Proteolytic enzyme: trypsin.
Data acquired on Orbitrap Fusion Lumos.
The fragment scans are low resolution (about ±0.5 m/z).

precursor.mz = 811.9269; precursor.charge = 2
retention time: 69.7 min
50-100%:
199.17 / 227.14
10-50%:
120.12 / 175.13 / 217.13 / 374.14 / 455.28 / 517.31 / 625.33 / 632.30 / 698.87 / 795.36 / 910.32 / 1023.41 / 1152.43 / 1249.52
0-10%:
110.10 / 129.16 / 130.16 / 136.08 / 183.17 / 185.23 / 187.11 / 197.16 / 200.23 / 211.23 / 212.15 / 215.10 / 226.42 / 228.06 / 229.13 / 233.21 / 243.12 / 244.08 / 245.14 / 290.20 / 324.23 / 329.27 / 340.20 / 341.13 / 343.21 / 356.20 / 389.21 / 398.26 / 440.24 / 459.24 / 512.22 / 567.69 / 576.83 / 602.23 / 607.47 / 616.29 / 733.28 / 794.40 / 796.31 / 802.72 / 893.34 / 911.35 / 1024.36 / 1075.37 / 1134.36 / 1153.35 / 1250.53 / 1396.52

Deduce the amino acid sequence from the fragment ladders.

Precursor m/z = 811.9269, charge = 2+, neutral mass = 1621.839 Da.

The y series is read from the C-terminus and starts from water plus a proton (19.018):
y1 175.13: +156.11 = R
y2 290.20: +115.07 = D
y3 389.21: +99.01 = V
y4 517.31: +128.10 = K/Q
y5 632.30: +114.99 = D
y6 795.36: +163.06 = Y
y7 910.32: +114.96 = D
y8 1023.41: +113.09 = L/I
y9 1152.43: +129.02 = E
y10 1249.52: +97.09 = P
Delta mass, final y ion to intact peptide (MH+): 373.33 = a gap, not read here

b series, N-terminal residue first, counted from a proton (1.007):
b2 227.14: +226.13 = a gap, perhaps E + P, or L/I + L/I
b3 374.14: +147.00 = F

The steps fix [226.13]FPELDYD(K/Q)VDR, where a mass stands for residues that they leave open. L stands for leucine or isoleucine, which have the same mass.

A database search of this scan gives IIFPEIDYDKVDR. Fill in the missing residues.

II accounts for the 226.13 gap (calc. 226.168).
Whole peptide: calculated 1621.835 Da, measured 1621.839.

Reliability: high, 99%
Labelled peaks: 199.17 (a2); 227.14 (b2); 625.33 (y10 2+); 517.31 (y4); 910.32 (y7); 795.36 (y6); 175.13 (y1); 1023.41 (y8); 1249.52 (y10); 120.12 (immonium F); 1152.43 (y9); 698.87 (y11 2+); 374.14 (b3); 632.30 (y5); 512.22 (y8 2+); 389.21 (y3); 576.83 (y9 2+); 1250.53 (y10 M+1); 290.20 (y2); 136.08 (immonium Y); 1024.36 (y8 M+1); 398.26 (y6 2+); 796.31 (y6 M+1); 911.35 (y7 M+1); 893.34 (y7-NH3); 1153.35 (y9 M+1); 356.20 (b3-H2O)